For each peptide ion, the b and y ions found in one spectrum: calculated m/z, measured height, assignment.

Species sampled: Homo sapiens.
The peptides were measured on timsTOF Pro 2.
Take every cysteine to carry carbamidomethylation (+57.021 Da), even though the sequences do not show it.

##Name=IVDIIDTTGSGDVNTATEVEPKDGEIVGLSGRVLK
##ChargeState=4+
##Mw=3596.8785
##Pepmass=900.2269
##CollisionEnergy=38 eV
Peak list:
{213.160, 69} "b2"
{328.187, 36} "b3"
{441.271, 100} "b4"
{554.355, 39} "b5"
{659.420, 32} "y6"
{669.382, 53} "b6"
{770.429, 55} "b7"
{784.462, 59} "y15(2+)"
{829.525, 49} "y8"
{848.983, 96} "y16(2+)"
{871.477, 48} "b8"
{963.039, 40} "y18(2+)"
{1013.563, 47} "y19(2+)"
{1015.531, 19} "b10"
{1049.081, 55} "y20(2+)"
{1072.552, 34} "b11"
{1156.626, 45} "y22(2+)"
{1187.579, 47} "b12"
{1292.185, 34} "y25(2+)"
{1335.701, 49} "y26(2+)"
{1364.212, 24} "y27(2+)"
{1414.735, 37} "y28(2+)"

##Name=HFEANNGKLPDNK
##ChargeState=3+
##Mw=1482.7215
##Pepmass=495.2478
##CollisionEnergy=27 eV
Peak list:
{261.156, 34} "y2"
{285.135, 28} "b2"
{357.154, 46} "b6(2+)"
{376.183, 35} "y3"
{385.664, 34} "b7(2+)"
{414.177, 43} "b3"
{443.243, 78} "y8(2+)"
{449.712, 29} "b8(2+)"
{473.235, 41} "y4"
{506.254, 100} "b9(2+)"
{586.320, 25} "y5"
{599.257, 50} "b5"
{600.304, 60} "y11(2+)"
{612.294, 39} "b11(2+)"
{673.839, 33} "y12(2+)"
{714.414, 22} "y6"
{770.322, 45} "b7"
{771.436, 33} "y7"
{898.417, 27} "b8"
{999.522, 36} "y9"

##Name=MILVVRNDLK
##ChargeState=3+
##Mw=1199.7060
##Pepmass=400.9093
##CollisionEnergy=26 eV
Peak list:
{260.197, 60} "y2"
{478.798, 100} "y8(2+)"
{489.267, 58} "y4"
{535.340, 93} "y9(2+)"
{744.436, 15} "y6"
{843.505, 50} "y7"
{956.589, 11} "y8"

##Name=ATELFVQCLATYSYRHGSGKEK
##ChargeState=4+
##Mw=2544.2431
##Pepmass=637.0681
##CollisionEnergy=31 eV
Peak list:
{302.135, 45} "b3"
{415.219, 46} "b4"
{461.272, 45} "y4"
{531.278, 62} "y9(2+)"
{562.287, 37} "b5"
{574.794, 47} "y10(2+)"
{605.325, 31} "y6"
{656.326, 53} "y11(2+)"
{661.356, 54} "b6"
{706.849, 57} "y12(2+)"
{742.368, 100} "y13(2+)"
{742.384, 44} "y7"
{789.414, 38} "b7"
{798.910, 59} "y14(2+)"
{878.925, 32} "y15(2+)"
{942.955, 54} "y16(2+)"
{949.445, 4} "b8"
{992.489, 53} "y17(2+)"
{1061.549, 34} "y9"
{1066.023, 45} "y18(2+)"
{1122.565, 23} "y19(2+)"
{1133.566, 15} "b10"

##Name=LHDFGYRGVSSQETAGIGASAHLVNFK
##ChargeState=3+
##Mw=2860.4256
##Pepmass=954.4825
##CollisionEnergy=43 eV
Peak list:
{294.181, 76} "y2"
{366.177, 59} "b3"
{408.224, 89} "y3"
{507.293, 60} "y4"
{620.377, 66} "y5"
{642.857, 65} "y13(2+)"
{789.371, 63} "b14(2+)"
{824.889, 100} "b15(2+)"
{828.473, 6} "y7"
{853.400, 70} "b16(2+)"
{889.432, 22} "b7"
{909.942, 41} "b17(2+)"
{915.505, 23} "y8"
{938.453, 65} "b18(2+)"
{973.971, 33} "b19(2+)"
{986.542, 41} "y9"
{1017.487, 59} "b20(2+)"
{1043.563, 47} "y10"
{1121.535, 66} "b22(2+)"
{1132.553, 15} "b10"
{1213.669, 14} "y12"
{1219.585, 29} "b11"
{1227.612, 9} "b24(2+)"
{1284.706, 25} "y13"
{1358.167, 38} "b26(2+)"
{1514.796, 39} "y15"

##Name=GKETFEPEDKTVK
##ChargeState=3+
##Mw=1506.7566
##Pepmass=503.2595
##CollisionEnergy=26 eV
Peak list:
{282.145, 36} "b5(2+)"
{408.727, 80} "y7(2+)"
{416.214, 81} "b4"
{517.227, 31} "b9(2+)"
{563.282, 39} "b5"
{590.351, 54} "y5"
{597.306, 100} "y10(2+)"
{661.827, 69} "y11(2+)"
{692.325, 55} "b6"
{719.393, 43} "y6"
{816.446, 53} "y7"
{945.489, 48} "y8"
{1161.542, 50} "b10"

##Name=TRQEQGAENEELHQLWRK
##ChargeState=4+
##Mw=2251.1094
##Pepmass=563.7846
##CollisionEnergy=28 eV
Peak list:
{258.156, 45} "b2"
{322.162, 34} "b5(2+)"
{350.672, 60} "b6(2+)"
{386.215, 41} "b3"
{434.251, 27} "y6(2+)"
{489.293, 21} "y3"
{490.793, 36} "y7(2+)"
{507.734, 60} "b9(2+)"
{515.257, 75} "b4"
{555.314, 61} "y8(2+)"
{602.377, 21} "y4"
{619.836, 38} "y9(2+)"
{643.316, 42} "b5"
{676.857, 99} "y10(2+)"
{700.337, 92} "b6"
{730.436, 12} "y5"
{741.378, 71} "y11(2+)"
{771.374, 44} "b7"
{776.897, 26} "y12(2+)"
{805.408, 100} "y13(2+)"
{867.495, 29} "y6"
{900.417, 36} "b8"
{975.459, 31} "b16(2+)"
{1109.621, 21} "y8"
{1385.629, 15} "b12"